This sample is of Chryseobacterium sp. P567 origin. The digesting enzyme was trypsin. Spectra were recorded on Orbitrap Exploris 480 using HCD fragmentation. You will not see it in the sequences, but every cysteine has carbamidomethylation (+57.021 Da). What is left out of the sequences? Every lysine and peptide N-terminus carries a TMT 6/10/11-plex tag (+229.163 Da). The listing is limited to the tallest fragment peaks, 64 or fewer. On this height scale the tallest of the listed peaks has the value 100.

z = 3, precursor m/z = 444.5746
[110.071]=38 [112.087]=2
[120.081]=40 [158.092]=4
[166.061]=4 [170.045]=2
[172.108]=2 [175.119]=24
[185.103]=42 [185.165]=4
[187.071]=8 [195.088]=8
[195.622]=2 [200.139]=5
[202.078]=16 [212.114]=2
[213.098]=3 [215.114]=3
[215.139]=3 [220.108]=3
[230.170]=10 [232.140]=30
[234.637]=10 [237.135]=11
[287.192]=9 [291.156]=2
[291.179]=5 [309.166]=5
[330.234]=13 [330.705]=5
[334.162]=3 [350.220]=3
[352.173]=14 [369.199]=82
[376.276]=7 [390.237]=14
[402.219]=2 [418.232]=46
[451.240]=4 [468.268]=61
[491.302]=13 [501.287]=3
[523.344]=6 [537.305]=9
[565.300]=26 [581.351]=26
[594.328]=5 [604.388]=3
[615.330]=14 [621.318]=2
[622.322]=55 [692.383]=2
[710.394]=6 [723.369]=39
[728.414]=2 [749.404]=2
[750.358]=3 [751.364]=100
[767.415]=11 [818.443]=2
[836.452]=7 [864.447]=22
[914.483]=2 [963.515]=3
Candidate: GMFGELVHGR - 99%
Explained intensity: 85% | Bonds covered: 9 of 9 | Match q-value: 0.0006 | Precursor neutral mass: 1330.702 Da | Residues whose order the peaks leave open: none
Assignments:
110.071	imm. H
112.087	imm. R-17
120.081	imm. F
158.092	y1-17
175.119	y1
185.103	y3^2
187.071	int GE
195.088	int HG
215.114	y2-17
230.170	intact tag
232.140	y2
234.637	y4^2
237.135	int VH
287.192	b1
291.179	y5^2
350.220	int LVH
352.173	y3-17
369.199	y3
390.237	a2
418.232	b2
451.240	y4-17
468.268	y4
537.305	a3
565.300	b3
581.351	y5
594.328	a4
622.322	b4
692.383	y6-18
710.394	y6
723.369	a5
749.404	y7-18
751.364	b5
767.415	y7
836.452	a6
864.447	b6
914.483	y8
963.515	b7